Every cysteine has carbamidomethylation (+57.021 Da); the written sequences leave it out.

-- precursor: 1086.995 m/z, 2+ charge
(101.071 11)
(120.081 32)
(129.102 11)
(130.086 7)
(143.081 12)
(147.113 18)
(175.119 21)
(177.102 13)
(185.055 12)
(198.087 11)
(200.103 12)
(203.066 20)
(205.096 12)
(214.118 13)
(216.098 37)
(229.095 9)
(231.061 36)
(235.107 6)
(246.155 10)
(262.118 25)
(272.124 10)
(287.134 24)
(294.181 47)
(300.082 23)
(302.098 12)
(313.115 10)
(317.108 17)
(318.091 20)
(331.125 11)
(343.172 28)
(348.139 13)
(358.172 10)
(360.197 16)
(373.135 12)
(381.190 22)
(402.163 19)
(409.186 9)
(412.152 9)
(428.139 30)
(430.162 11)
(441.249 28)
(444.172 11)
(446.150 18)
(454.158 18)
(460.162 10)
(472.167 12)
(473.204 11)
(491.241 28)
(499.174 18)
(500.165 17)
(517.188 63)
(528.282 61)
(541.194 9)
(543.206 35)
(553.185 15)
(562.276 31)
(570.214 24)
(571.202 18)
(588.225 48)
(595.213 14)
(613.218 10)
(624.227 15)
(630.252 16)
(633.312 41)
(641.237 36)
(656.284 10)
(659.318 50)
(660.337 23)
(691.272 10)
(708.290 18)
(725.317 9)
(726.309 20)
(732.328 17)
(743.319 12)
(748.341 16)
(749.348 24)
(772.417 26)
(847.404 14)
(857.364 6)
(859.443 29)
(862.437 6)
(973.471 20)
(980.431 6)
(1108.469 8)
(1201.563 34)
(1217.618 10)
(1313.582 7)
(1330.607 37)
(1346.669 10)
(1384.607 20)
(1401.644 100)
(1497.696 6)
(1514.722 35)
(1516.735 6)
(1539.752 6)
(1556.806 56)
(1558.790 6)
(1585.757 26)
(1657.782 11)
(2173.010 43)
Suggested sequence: DDSQAAAIAENNNSIMSFFK (very strong, 99%)
Modified residues: none | Molecular formula: C92H141N25O34S | Calculated mass: 2171.9793 Da | Residues whose order the peaks leave open: S14-I15
Annotation: 101.071 -> Imm-Q; 120.081 -> Imm-F; 129.102 -> y1-H2O; 130.086 -> y1-NH3; 143.081 -> AA internal; 147.113 -> y1; 198.087 -> SQ-H2O internal; 200.103 -> QA internal; 203.066 -> a2; 214.118 -> AAA internal; 216.098 -> SQ internal; 231.061 -> b2; 235.107 -> SF internal; 287.134 -> SQA internal; 294.181 -> y2; 300.082 -> b3-H2O; 313.115 -> DSQ-H2O internal; 318.091 -> b3; 331.125 -> DSQ internal; 358.172 -> SQAA internal; 402.163 -> DSQA internal; 428.139 -> b4-H2O; 441.249 -> y3; 446.150 -> b4; 499.174 -> b5-H2O; 500.165 -> b5-NH3; 517.188 -> b5; 528.282 -> y4; 570.214 -> b6-H2O; 571.202 -> b6-NH3; 588.225 -> b6; 659.318 -> y5; 749.348 -> y13-NH3++; 859.443 -> y7; 973.471 -> y8; 1201.563 -> y10; 1313.582 -> y11-NH3; 1330.607 -> y11; 1384.607 -> y12-NH3; 1401.644 -> y12; 1497.696 -> y13-NH3; 1514.722 -> y13; 1585.757 -> y14

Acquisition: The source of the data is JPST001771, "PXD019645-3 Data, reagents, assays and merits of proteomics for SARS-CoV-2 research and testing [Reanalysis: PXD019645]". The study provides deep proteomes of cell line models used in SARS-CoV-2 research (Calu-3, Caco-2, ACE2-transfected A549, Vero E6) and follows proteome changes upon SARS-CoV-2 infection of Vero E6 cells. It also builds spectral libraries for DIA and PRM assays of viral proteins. Sample details: material: cells. Protease for the digest: trypsin. The experiment used Orbitrap Fusion Lumos as its mass spectrometer.